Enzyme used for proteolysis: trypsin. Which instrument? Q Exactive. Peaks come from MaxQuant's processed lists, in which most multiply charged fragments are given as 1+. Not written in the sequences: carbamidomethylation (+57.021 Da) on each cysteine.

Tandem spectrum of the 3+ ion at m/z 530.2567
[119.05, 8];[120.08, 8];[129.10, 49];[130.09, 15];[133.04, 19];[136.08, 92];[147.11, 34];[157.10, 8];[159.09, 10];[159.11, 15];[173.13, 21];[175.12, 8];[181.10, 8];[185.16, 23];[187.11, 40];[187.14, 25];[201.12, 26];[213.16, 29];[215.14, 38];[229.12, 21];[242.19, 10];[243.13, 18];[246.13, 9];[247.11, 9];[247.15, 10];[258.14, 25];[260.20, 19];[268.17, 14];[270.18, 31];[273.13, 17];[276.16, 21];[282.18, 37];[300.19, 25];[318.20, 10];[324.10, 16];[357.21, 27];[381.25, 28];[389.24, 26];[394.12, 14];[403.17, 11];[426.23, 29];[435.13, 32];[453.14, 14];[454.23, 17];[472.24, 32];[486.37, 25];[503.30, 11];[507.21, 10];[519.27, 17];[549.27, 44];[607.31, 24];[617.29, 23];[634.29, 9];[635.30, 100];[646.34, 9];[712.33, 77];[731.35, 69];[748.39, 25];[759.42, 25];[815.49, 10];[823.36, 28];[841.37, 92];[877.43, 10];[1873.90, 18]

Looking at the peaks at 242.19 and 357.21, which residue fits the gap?
The gap amounts to 115.02; the matching residue is aspartate (D) at residue mass 115.03.

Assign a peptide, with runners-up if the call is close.
KLDDYIEYCLEK - 99%

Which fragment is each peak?
y1-18 at 129.10, y1-17 at 130.09, C(cam) immonium at 133.04, Y immonium at 136.08, y1 at 147.11, int LD-28 at 201.12, int IE-28 at 215.14, int LD at 229.12, b2 at 242.19, int IE at 243.13, y2-18 at 258.14, y2 at 276.16, int YC at 324.10, b3 at 357.21, y3 at 389.24, int DDY at 394.12, int CLE at 403.17, int EYC-18 at 435.13, int EYC at 453.14, b4-18 at 454.23, b4 at 472.24, int LDDY at 507.21, y4 at 549.27, a5 at 607.31, b5-18 at 617.29, b5 at 635.30, y5 at 712.33, b6 at 748.39, y6-18 at 823.36, y6 at 841.37, b7 at 877.43

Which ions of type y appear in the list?
y1, y2, y3, y4, y5 and y6.

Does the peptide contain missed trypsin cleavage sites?
Total missed: 1 (after K1).

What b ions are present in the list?
b2, b3, b4, b5, b6 and b7.

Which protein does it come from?
EF-hand domain-containing protein (NEMVEDRAFT_v1g240187, A7RRJ7), residues 144 to 155.